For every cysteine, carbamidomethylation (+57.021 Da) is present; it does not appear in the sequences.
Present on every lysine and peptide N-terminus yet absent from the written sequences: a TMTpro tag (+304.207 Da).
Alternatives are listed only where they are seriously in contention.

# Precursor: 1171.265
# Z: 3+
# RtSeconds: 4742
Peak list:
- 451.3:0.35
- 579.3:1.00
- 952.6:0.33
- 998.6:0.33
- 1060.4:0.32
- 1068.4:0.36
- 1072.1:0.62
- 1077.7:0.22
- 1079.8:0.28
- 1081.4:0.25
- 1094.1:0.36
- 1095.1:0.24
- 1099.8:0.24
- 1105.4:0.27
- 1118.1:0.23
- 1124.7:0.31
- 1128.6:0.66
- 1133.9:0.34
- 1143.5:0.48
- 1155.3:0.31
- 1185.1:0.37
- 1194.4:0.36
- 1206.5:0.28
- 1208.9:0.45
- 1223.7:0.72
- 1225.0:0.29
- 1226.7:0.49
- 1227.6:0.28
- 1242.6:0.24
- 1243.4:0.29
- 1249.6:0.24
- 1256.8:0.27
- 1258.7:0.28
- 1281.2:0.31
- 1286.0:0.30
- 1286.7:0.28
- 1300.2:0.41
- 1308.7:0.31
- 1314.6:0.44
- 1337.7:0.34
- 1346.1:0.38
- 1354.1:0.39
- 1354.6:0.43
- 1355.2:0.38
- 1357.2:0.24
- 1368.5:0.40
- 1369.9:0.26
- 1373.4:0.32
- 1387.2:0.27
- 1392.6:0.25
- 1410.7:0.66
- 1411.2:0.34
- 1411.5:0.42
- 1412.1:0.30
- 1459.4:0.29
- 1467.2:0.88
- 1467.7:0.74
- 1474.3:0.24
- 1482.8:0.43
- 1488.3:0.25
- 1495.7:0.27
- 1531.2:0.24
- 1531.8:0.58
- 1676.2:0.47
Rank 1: AKLEAGEECDCGTQQNCFLLGAK
Confidence in the match: highly likely, 90%
Calculated monoisotopic mass: 3510.7727 Da; Backbone bonds with an ion: 9 of 22; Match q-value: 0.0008; Stretches of unproven order: A1-T13, N16-C17
Fragment ions: 451.3 y1, 579.3 y3, 952.6 y6, 1079.8 b14 2+, 1143.5 b15 2+, 1226.7 y8, 1227.6 y8 13C, 1354.1 b18 2+, 1354.6 y9, 1410.7 b19 2+, 1467.2 b20 2+, 1482.8 y10, 1495.7 b21 2+, 1531.2 b22 2+

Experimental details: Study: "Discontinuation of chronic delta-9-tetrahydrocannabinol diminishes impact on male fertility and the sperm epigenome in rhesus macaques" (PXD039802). The material is from Macaca mulatta. Enzyme used for proteolysis: trypsin. The mass spectrometer used for acquisition was Orbitrap Fusion. Fragment m/z values are accurate only to about 0.5.